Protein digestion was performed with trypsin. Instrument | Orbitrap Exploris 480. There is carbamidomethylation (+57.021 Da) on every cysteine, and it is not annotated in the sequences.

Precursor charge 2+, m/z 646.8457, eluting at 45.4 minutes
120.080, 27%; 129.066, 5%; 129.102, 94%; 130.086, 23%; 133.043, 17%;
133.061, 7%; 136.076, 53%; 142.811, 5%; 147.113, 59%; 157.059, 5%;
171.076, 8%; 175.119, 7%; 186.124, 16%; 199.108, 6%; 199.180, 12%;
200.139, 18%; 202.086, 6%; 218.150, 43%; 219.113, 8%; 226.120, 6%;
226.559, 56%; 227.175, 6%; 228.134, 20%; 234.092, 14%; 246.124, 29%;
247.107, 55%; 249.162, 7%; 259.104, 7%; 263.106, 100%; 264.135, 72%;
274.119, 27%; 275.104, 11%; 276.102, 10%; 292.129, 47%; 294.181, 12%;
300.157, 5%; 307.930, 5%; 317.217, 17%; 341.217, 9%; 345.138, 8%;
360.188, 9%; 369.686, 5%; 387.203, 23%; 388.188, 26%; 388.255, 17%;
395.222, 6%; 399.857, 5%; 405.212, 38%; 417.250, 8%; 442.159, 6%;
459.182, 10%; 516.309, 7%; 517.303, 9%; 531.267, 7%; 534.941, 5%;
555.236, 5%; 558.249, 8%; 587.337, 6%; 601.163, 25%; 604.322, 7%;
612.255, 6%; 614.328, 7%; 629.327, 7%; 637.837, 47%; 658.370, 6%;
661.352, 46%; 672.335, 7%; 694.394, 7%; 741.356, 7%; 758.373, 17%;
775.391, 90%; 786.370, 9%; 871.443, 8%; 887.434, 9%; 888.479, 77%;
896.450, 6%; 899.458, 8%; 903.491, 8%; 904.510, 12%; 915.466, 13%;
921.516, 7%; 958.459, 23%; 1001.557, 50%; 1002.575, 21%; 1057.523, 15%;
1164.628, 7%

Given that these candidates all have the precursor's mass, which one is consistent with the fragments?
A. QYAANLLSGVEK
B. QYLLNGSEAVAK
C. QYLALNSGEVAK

Chosen: B (QYLLNGSEAVAK). Matched b and y ion counts: 4 for A, 13 for B and 8 for C.

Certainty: very high, 99%
Fragment matches: 129.102 y1-H2O; 775.391 y8; 888.479 y9; 264.135 a2; 147.113 y1; 136.076 imm Y; 1001.557 y10; 292.129 b2; 637.837 precursor-H2O^2+; 661.352 y7; 218.150 y2; 405.212 b3; 274.119 b2-H2O; 388.188 b3-NH3; 130.086 y1-NH3; 958.459 b9-H2O; 387.203 b3-H2O; 228.134 int. LN; 200.139 y2-H2O; 317.217 y3; 758.373 b7-H2O; 388.255 y4; 1057.523 b10-H2O; 199.180 int. LL-CO; 275.104 b2-NH3; 341.217 int. LLN; 887.434 b8-H2O; 517.303 y5; 871.443 y9-NH3; 345.138 int. GSEA; 614.328 b5-H2O; 259.104 int. NGS; 672.335 b6-NH3; 604.322 y6; 1164.628 y11; 227.175 int. LL; 300.157 int. EAV